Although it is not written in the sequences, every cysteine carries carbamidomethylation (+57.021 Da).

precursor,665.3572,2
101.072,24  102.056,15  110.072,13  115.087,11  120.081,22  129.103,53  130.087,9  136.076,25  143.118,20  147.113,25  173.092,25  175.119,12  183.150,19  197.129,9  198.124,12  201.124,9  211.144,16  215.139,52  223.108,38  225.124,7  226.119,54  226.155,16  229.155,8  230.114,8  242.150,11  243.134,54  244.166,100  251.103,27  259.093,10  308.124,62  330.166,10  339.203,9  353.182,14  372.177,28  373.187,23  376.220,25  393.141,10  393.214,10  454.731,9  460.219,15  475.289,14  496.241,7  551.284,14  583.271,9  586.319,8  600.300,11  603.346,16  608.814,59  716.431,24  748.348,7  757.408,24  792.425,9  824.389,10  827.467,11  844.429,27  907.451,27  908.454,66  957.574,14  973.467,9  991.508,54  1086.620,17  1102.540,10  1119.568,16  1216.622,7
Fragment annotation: 147.113 y1; 244.166 y2; 757.408 y7; 991.508 y9; 1119.568 y10; 1216.622 y11; 608.814 y11^2; 211.144 b2; 339.203 b3; 129.103 y1-18; 130.087 y1-17; 226.155 y2-18; 1102.540 y10-17; 551.284 y10-18^2; 600.300 y11-17^2; 183.150 a2; 373.187 internal PQF; 460.219 internal PQFS; 101.072 immonium Q; 102.056 immonium E; 120.081 immonium F
Proposed peptides:
1) IPQFSPTESVPK (confidence 99%)
Calculated monoisotopic mass: 1328.6976 Da; Error: +1.7 ppm; Explained intensity: 39%; Source protein: Titin-like isoform X1 (LOC116288816, A0A6P8H8G3); Measured neutral mass: 1328.700 Da

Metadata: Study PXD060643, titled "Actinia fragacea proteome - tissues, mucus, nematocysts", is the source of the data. Sample species: Actinia fragacea. The sample: extract: SDT buffer protein extract, trypsin digest. Peptides were generated by digestion with trypsin. Instrument = Q Exactive HF; fragmentation = HCD.